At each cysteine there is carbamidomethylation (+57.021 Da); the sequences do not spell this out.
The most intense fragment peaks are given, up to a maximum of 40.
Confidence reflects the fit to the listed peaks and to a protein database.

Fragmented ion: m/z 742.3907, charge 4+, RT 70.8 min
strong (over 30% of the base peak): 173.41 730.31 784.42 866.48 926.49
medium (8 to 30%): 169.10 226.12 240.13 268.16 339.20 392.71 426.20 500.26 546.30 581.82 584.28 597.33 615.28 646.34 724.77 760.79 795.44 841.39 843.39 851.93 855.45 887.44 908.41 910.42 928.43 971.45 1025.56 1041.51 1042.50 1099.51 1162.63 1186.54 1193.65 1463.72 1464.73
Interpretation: ALQRPSAAAPQAEN(deam)GPAAAPAVAAPAATEAPK
Probability: 85%
PTMs: deamidation on N14
Monoisotopic mass: 2965.5257 Da
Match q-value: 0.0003
Protein match: Spliceosome associated factor 3, U4/U6 recycling protein (SART3, Q15020)
Organism: Homo sapiens
Assigned peaks: int AP = 169.10; int PQ = 226.12; int AAP = 240.13; int PAV = 268.16; int APAV = 339.20; y8++ = 392.71; int PQAE = 426.20; b11++ = 546.30; b12++ = 581.82; y13++ = 597.33; b13++ = 646.34; y8+ = 784.42; b8+ = 795.44; b18++ = 851.93; y9+ = 855.45; b9+ = 866.48; b19++ = 887.44; y10+ = 926.49; y11+ = 1025.56; b12+ = 1162.63; y13+ = 1193.65; b15+ = 1463.72; b15+ isotope = 1464.73

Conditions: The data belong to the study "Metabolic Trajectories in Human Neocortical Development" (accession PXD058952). The sample was sourced from Homo sapiens. The digestion used trypsin. Acquisition details: instrument Orbitrap Fusion, fragmentation HCD.